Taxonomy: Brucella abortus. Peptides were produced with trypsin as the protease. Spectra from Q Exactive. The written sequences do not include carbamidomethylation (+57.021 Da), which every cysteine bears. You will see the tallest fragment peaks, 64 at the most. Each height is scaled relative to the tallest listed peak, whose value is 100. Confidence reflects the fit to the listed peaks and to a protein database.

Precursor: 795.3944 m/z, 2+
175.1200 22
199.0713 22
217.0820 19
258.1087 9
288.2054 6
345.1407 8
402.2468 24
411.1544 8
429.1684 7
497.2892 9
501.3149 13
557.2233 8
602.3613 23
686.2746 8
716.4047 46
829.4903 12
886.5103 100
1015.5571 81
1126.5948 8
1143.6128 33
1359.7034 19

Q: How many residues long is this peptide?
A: Length: 14 residues.

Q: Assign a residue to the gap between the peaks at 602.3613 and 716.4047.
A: Taking the difference yields 114.0434, in agreement with asparagine (N), residue mass 114.0429.

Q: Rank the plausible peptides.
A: ETSEQEGLNTVNIR [99%]

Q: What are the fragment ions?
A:
y1	175.1200
int SE-H2O	199.0713
int SE	217.0820
int EQ	258.1087
y2	288.2054
int SEQ	345.1407
y3	402.2468
b4-H2O	429.1684
y4	501.3149
b5-H2O	557.2233
y5	602.3613
y6	716.4047
y7	829.4903
y8	886.5103
y9	1015.5571
y10-NH3	1126.5948
y10	1143.6128
y12	1359.7034

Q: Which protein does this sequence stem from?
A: Hypothetical polysaccharide accessory transport protein (BruAb2_0100, Q579Y3), residues 513 to 526.

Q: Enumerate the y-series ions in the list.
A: y1, y2, y3, y4, y5, y6, y7, y8, y9, y10 and y12.

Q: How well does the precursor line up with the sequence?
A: theoretical_mz=795.3919; error=+3.1 ppm.

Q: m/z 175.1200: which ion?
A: At m/z 175.1200: y1, corresponding to the last residue (R), charge 1+.